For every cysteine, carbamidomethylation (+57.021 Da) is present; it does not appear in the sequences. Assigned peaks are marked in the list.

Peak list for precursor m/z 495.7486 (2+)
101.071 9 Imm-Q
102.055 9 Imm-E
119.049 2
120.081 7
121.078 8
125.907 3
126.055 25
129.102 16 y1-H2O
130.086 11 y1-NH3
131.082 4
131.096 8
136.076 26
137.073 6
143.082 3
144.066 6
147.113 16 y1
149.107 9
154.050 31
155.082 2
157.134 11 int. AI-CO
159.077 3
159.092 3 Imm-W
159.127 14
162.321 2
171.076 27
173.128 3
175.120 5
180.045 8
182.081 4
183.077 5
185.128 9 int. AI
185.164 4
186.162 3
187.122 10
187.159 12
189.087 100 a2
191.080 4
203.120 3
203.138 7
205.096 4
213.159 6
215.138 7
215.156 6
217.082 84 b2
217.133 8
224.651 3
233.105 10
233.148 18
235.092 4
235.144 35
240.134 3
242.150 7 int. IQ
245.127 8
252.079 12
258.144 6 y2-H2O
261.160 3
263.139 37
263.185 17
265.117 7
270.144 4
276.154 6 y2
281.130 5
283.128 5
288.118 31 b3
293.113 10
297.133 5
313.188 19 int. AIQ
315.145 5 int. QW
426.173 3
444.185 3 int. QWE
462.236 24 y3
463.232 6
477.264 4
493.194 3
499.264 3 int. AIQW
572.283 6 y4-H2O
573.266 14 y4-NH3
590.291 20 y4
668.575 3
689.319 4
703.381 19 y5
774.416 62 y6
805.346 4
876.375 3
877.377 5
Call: SEAIQWEK
Assignment confidence: 0.99
Modified residues: none | Formula: C44H67N11O15 | Backbone bonds with an ion: 6 of 7 | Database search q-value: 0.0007 | From protein: UTP--glucose-1-phosphate uridylyltransferase (LOC112290168, A0A2K1L6A2) | Protein positions: 50-57 | Taxon: Physcomitrium patens | Observed mass: 989.483 Da

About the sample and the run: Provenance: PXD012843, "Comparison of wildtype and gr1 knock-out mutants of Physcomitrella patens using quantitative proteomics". The sample was taken from Physcomitrium patens. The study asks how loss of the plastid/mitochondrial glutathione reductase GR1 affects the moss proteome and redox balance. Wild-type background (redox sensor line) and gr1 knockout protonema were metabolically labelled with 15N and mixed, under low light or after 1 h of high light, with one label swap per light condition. 15N metabolic labelling of protonema, mill homogenisation, SDS extraction, FASP tryptic digestion; nanoLC C18 50 cm gradient on Q Exactive Plus, positive mode, top-12 HCD data-dependent acquisition. Conditions of this sample: material: protonema; treatment: low light; mixed genotypes: wild type background (plastid roGFP2 sensor line) and gr1 knockout. The digestion used trypsin. MS/MS fragmentation: HCD.